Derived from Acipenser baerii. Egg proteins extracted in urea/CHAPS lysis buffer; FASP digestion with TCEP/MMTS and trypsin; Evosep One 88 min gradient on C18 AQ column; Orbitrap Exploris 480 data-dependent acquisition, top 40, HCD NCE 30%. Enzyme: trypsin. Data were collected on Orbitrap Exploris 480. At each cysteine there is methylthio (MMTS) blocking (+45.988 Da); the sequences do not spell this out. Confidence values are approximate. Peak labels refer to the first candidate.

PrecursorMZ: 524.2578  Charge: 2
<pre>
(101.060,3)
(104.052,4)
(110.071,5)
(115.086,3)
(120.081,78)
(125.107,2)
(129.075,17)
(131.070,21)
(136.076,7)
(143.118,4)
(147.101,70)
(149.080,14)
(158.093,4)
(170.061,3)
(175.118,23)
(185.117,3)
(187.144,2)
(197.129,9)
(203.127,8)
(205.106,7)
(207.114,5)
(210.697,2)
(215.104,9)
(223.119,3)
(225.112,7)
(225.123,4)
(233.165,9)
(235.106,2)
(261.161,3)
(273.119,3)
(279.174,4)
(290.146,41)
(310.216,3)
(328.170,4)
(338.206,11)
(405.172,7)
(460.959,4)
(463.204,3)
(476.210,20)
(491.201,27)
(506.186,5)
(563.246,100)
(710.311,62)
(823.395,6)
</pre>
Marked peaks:
- y(1) +R, 175.118
- y(2) +D, 290.146
- y(3) +D, 405.172
- y(4) +A, 476.210
- y(5) +S, 563.246
- y(6) +F, 710.311
- y(7) +L, 823.395
- b(2) +(-17.03)-QI, 225.123
- b(3) +L, 338.206
- y(1)-NH3, 158.093
- y(2)-NH3, 273.119
- b(2)-H2O, 207.114
- a(2), 197.129
- a(3), 310.216
- internal-LF-CO, 233.165
- internal-FS, 235.106
- internal-LF, 261.161
- immonium F, 120.081
Potential peptides: {"(-17.03)-QILFSADDR": 0.99}
Chemical formula: C46H70N12O16
Monoisotopic mass: 1046.5033 Da
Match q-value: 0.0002
Measured neutral mass: 1046.501 Da
Order not shown by the fragments: Q1-I2